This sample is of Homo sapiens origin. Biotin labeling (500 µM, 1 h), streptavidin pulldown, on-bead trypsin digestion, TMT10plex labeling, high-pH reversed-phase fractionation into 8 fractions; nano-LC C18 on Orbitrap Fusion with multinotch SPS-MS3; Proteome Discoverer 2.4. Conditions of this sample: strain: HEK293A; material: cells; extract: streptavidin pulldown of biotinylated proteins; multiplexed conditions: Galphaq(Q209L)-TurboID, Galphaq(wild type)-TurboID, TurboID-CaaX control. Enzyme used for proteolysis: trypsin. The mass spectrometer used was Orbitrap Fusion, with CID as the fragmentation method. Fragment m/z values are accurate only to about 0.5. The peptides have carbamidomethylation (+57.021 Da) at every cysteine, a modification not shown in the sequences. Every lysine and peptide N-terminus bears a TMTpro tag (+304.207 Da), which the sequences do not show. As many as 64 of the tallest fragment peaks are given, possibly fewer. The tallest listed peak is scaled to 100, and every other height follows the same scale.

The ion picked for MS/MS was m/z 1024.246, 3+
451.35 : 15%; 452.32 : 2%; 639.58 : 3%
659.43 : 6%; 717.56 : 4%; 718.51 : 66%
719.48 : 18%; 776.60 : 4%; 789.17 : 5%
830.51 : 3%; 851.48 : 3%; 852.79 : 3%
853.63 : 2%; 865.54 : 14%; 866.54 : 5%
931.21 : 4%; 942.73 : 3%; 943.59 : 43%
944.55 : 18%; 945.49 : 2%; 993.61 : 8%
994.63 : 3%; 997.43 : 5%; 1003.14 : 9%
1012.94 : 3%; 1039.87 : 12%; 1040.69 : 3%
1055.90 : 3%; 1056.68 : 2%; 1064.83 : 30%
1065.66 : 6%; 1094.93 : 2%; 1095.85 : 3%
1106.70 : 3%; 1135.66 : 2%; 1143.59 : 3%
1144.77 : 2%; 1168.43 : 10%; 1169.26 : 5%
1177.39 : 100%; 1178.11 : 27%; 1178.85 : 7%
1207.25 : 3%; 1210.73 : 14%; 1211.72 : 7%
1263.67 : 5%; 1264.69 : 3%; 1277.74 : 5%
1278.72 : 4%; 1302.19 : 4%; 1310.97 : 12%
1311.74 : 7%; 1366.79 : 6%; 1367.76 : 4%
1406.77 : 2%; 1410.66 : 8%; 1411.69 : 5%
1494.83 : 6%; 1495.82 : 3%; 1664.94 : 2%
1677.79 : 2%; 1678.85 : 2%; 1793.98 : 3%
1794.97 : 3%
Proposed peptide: GPTVGGGLPGIGVQGLEGNLQM(+15.99)PGIK
Certainty: almost certain
PTMs: oxidation on M22
Molecular formula: C123[13C]14H230N32[15N]4O40S
Calculated mass: 3069.7142 Da
Intensity explained: 80%
Bond coverage: 15 of 25
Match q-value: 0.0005
Protein's organism: Homo sapiens
Order not fixed by the main ion series: G1-V4, P9-I11, G12-V13, G18-N19, P23-I25
Annotated peaks:
451.35 : 15% [y1]; 452.32 : 2% [y1 isotope]; 639.58 : 3% [y9^2+]
659.43 : 6% [b4]; 717.56 : 4% [none]; 718.51 : 66% [y4]
719.48 : 18% [y4 isotope]; 776.60 : 4% [b15^2+]; 789.17 : 5% [none]
830.51 : 3% [b7]; 851.48 : 3% [none]; 852.79 : 3% [none]
853.63 : 2% [none]; 865.54 : 14% [y5]; 866.54 : 5% [y5 isotope]
931.21 : 4% [y15^2+]; 942.73 : 3% [none]; 943.59 : 43% [b8]
944.55 : 18% [b8 isotope]; 945.49 : 2% [none]; 993.61 : 8% [y6]
994.63 : 3% [y6 isotope]; 997.43 : 5% [none]; 1003.14 : 9% [none]
1012.94 : 3% [none]; 1039.87 : 12% [b20^2+]; 1040.69 : 3% [none]
1055.90 : 3% [none]; 1056.68 : 2% [none]; 1064.83 : 30% [y18^2+]
1065.66 : 6% [none]; 1094.93 : 2% [none]; 1095.85 : 3% [none]
1106.70 : 3% [y7]; 1135.66 : 2% [none]; 1143.59 : 3% [none]
1144.77 : 2% [none]; 1168.43 : 10% [b22-18^2+]; 1169.26 : 5% [none]
1177.39 : 100% [b22^2+]; 1178.11 : 27% [y21^2+]; 1178.85 : 7% [none]
1207.25 : 3% [none]; 1210.73 : 14% [b11]; 1211.72 : 7% [b11 isotope]
1263.67 : 5% [none]; 1264.69 : 3% [none]; 1277.74 : 5% [y9]
1278.72 : 4% [y9 isotope]; 1302.19 : 4% [none]; 1310.97 : 12% [b25^2+]
1311.74 : 7% [none]; 1366.79 : 6% [b13]; 1367.76 : 4% [b13 isotope]
1406.77 : 2% [y10]; 1410.66 : 8% [none]; 1411.69 : 5% [none]
1494.83 : 6% [b14]; 1495.82 : 3% [b14 isotope]; 1664.94 : 2% [b16]
1677.79 : 2% [none]; 1678.85 : 2% [none]; 1793.98 : 3% [b17]
1794.97 : 3% [b17 isotope]